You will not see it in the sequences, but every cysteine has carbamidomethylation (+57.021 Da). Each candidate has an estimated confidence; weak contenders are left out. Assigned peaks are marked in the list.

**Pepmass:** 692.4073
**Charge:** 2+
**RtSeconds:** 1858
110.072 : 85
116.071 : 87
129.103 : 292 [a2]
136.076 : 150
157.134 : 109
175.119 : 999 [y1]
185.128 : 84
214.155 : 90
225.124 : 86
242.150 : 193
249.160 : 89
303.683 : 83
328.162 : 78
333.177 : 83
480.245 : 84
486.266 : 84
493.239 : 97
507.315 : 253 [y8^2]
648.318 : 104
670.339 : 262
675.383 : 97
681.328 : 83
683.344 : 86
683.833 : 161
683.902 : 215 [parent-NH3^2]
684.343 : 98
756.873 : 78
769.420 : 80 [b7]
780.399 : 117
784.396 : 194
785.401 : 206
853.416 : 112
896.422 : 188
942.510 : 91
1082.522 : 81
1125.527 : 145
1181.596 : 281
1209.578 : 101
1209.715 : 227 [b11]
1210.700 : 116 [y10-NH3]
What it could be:
#1 GVVDRLEVVNKR	0.90
Modified residues: none; Molecular formula: C59H106N20O18; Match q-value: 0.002; Order taken from the database: G1-D4, R5-E7, V8-K11

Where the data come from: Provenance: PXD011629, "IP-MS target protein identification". The peptides come from proteins digested with trypsin. For these spectra the fragmentation method was HCD.